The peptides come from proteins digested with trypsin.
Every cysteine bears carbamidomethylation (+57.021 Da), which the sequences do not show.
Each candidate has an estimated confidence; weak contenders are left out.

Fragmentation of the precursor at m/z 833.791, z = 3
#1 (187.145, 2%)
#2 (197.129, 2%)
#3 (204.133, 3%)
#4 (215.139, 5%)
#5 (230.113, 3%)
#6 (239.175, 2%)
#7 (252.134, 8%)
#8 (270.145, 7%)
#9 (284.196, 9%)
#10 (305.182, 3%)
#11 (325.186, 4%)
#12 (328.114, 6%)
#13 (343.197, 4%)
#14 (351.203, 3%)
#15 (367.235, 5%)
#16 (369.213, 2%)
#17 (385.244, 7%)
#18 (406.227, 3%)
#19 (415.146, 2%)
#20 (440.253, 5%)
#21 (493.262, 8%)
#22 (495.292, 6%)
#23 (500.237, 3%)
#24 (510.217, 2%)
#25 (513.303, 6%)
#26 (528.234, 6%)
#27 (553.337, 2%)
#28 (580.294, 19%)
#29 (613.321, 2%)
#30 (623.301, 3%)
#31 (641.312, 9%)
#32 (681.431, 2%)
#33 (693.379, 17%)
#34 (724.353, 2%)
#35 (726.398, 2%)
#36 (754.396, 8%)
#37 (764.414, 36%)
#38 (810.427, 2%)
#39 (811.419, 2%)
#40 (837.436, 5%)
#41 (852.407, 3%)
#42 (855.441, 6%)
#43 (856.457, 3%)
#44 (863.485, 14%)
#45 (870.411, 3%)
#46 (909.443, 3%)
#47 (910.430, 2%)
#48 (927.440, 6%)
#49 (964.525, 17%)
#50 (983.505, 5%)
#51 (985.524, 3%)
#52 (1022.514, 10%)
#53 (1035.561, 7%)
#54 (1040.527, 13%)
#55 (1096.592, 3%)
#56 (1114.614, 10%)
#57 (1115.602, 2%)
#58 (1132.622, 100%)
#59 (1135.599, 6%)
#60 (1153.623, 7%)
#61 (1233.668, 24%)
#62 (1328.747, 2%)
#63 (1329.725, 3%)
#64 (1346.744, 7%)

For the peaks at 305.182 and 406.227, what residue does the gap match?
Taking the difference yields 101.045, in agreement with threonine (T), residue mass 101.048.

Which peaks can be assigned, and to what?
int. LT-CO at 187.15; int. LT-H2O at 197.13; y2 at 204.13; int. LT at 215.14; int. TQ at 230.11; int. TPA-H2O at 252.13; int. TPA at 270.15; b3 at 284.20; y3 at 305.18; int. LTQ-H2O at 325.19; int. PDD at 328.11; int. LTQ at 343.20; b4-H2O at 367.24; int. PATV at 369.21; b4 at 385.24; y4 at 406.23; int. PDDS at 415.15; int. LTQP at 440.25; y5 at 493.26; b5-H2O at 495.29; b5 at 513.30; int. PATVAI at 553.34; y6 at 580.29; int. PDDSLL at 641.31; y7 at 693.38; y8 at 764.41; y9 at 863.49; b9 at 927.44; y10 at 964.53; y20-NH3^2 at 985.52; b10-H2O at 1022.51; y11 at 1035.56; b10 at 1040.53; y12-H2O at 1114.61; y12-NH3 at 1115.60; y12 at 1132.62; b11-H2O at 1135.60; y13 at 1233.67; y14-H2O at 1328.75; y14-NH3 at 1329.73; y14 at 1346.74

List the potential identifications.
AVLTQPDDSLLLTPATVAISSTTGK
Match confidence: high

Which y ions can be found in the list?
y2, y3, y4, y5, y6, y7, y8, y9, y10, y11, y12, y13 and y14.

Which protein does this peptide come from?
Amidohydrolase-related domain-containing protein (SMACR_08732, A0A8S9A374), residues 23 to 47.